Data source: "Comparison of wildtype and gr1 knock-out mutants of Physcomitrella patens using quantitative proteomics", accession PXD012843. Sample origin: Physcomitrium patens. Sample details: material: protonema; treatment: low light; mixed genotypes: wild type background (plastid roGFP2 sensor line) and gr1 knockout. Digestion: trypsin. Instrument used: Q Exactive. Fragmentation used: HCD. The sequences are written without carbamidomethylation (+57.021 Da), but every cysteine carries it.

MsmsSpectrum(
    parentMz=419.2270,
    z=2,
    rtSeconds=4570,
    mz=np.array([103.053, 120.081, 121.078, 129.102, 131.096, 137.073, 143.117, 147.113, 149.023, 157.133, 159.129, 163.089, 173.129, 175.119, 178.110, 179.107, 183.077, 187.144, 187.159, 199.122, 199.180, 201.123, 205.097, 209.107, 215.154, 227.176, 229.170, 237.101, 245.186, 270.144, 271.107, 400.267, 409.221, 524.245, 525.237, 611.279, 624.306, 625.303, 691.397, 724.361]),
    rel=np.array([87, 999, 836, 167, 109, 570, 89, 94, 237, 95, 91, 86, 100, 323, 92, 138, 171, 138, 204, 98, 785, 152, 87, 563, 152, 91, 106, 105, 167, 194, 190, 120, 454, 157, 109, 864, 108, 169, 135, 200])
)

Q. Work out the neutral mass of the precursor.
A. It comes to 836.439 Da, via (m/z − 1.00728) × 2.

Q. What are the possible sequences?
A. IISDSFR
Confidence: good

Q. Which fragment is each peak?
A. imm(F) 120.081; internal IS-CO 173.129; y1 175.119; a2 199.180; internal IS 201.123; b2 227.176; y3 409.221; y4 524.245; y5 611.279; y6 724.361

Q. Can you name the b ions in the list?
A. b2.

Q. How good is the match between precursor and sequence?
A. The m/z should be 419.2269 in theory, so the error is +0.3 ppm.